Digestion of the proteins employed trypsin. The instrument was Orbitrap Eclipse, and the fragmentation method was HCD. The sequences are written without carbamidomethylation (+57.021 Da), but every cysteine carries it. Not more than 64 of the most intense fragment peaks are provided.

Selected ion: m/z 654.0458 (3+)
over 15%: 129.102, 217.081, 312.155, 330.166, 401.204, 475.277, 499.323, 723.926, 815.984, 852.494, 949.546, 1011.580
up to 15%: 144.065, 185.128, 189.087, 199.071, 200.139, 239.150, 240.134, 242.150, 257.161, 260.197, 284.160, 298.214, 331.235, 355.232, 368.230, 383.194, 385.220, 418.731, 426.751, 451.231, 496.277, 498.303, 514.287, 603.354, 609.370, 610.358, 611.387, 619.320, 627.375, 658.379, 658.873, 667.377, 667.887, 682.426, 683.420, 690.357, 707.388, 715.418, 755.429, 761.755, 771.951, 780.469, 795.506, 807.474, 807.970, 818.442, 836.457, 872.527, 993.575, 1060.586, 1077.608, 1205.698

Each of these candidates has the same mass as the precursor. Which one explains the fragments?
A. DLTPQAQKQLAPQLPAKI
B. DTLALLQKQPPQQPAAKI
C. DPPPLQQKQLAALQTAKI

Answer: B

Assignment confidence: confident, 99%
Peak assignments: 185.128 -> int. LA | 189.087 -> a2 | 199.071 -> b2-H2O | 200.139 -> int. AK | 217.081 -> b2 | 240.134 -> int. PAA | 242.150 -> int. LQ | 257.161 -> int. QK | 260.197 -> y2 | 298.214 -> int. LAL | 312.155 -> b3-H2O | 330.166 -> b3 | 331.235 -> y3 | 355.232 -> int. LLQ | 368.230 -> int. PAAK | 383.194 -> b4-H2O | 385.220 -> int. QKQ | 401.204 -> b4 | 426.751 -> y8^2 | 451.231 -> int. QPPQ | 475.277 -> y9^2 | 496.277 -> b5-H2O | 498.303 -> int. LQKQ | 499.323 -> y5 | 514.287 -> b5 | 603.354 -> b11^2 | 610.358 -> y6-NH3 | 619.320 -> int. PPQQPA | 627.375 -> b6 | 667.377 -> b12^2 | 715.418 -> y13-NH3^2 | 723.926 -> y13^2 | 755.429 -> b7 | 771.951 -> y14-NH3^2 | 780.469 -> y14^2 | 807.474 -> y15-NH3^2 | 807.970 -> y15-NH3^2 M+1 | 815.984 -> y15^2 | 852.494 -> y8 | 872.527 -> y16^2 | 949.546 -> y9 | 993.575 -> b9-H2O | 1011.580 -> b9 | 1060.586 -> y10-NH3 | 1077.608 -> y10 | 1205.698 -> b11